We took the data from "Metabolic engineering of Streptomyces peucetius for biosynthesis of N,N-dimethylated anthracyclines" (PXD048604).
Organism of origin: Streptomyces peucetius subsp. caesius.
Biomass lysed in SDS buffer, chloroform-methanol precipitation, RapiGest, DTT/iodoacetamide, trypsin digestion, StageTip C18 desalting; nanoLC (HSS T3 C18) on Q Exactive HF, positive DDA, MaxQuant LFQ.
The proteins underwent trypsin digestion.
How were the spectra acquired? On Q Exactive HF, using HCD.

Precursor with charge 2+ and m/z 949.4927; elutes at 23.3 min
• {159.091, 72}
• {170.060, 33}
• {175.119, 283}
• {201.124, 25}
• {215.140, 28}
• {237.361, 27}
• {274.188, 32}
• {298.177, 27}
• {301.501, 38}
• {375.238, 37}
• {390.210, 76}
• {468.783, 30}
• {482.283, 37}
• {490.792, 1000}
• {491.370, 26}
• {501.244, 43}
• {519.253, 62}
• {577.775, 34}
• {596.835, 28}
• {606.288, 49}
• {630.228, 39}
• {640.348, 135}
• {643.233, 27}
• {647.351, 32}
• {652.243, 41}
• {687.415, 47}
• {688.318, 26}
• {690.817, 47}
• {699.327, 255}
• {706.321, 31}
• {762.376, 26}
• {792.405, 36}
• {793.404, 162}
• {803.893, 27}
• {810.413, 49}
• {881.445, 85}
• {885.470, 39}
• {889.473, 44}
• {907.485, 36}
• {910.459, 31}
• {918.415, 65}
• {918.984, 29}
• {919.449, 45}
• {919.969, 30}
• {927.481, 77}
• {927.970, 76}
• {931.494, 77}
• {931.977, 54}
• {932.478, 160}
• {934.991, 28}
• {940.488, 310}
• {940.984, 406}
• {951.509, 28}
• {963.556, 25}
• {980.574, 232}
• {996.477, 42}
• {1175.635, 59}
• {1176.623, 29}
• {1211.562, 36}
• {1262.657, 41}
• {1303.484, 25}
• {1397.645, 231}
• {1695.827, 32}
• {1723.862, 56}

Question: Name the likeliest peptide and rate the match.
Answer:
1) LTTSSESPDHRNVVTVR 0.99

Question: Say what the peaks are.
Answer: 175.119: y1 | 274.188: y2 | 375.238: y3 | 687.415: y6 | 980.574: y8 | 490.792: y8^2 | 596.835: y10^2 | 640.348: y11^2 | 215.140: b2 | 706.321: b7 | 918.415: b9 | 1211.562: b11 | 606.288: b11^2 | 762.376: b14^2 | 1723.862: b16 | 963.556: y8-NH3 | 482.283: y8-NH3^2 | 1175.635: y10-NH3 | 1262.657: y11-NH3 | 298.177: b3-H2O | 688.318: b7-H2O | 803.893: b15-H2O^2 | 940.488: precursor-H2O^2 | 940.984: precursor-NH3^2 | 201.124: int. VT

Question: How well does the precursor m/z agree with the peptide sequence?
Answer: The calculated m/z equals 949.4900; accordingly, the error equals +2.9 ppm.

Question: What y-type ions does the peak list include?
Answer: y1, y2, y3, y6, y8, y10 and y11.

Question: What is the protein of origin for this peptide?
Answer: D-3-phosphoglycerate dehydrogenase (serA, A0ABY6IC59), residues 400 to 416.